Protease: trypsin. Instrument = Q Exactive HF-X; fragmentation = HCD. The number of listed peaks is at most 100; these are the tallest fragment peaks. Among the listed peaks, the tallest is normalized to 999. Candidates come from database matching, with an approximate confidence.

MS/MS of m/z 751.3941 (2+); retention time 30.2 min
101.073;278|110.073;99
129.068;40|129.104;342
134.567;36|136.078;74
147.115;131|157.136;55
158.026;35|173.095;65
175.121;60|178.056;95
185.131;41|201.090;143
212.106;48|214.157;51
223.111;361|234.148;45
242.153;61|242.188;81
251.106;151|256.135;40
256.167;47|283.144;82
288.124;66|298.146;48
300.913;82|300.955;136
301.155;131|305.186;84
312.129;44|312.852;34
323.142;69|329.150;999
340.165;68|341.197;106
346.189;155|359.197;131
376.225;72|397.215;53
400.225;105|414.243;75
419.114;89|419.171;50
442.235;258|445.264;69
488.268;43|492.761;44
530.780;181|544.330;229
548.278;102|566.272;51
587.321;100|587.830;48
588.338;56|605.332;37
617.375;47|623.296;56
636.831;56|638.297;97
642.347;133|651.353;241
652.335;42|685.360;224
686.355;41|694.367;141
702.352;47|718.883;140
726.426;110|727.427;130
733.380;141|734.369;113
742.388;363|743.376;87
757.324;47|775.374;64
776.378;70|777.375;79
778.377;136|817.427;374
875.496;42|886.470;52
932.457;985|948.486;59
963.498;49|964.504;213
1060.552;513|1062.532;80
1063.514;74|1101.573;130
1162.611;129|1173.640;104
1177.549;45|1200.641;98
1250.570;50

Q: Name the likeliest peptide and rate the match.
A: AEQIKN[Deamidated]GTDVVGNR, probability 99%

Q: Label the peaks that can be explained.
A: 101.073 is imm(Q); 173.095 is a(2); 175.121 is y(1); 201.090 is b(2); 214.157 is int(QI-28); 242.153 is int(QI); 242.188 is int(IK); 256.167 is int(VVG); 301.155 is a(3); 329.150 is b(3); 346.189 is y(3); 414.243 is a(4); 442.235 is b(4); 530.780 is y(10)^2; 544.330 is y(5); 587.321 is y(11)^2; 642.347 is y(12)-18^2; 651.353 is y(12)^2; 685.360 is b(6); 742.388 is b(7); 743.376 is y(7)-17; 817.427 is y(8); 932.457 is y(9); 1060.552 is y(10); 1173.640 is y(11)

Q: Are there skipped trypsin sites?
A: 1 left uncut: after K5.

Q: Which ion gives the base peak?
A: Ion b(3) is the peak at m/z 329.150: the first 3 residues (AEQ), charge 1+.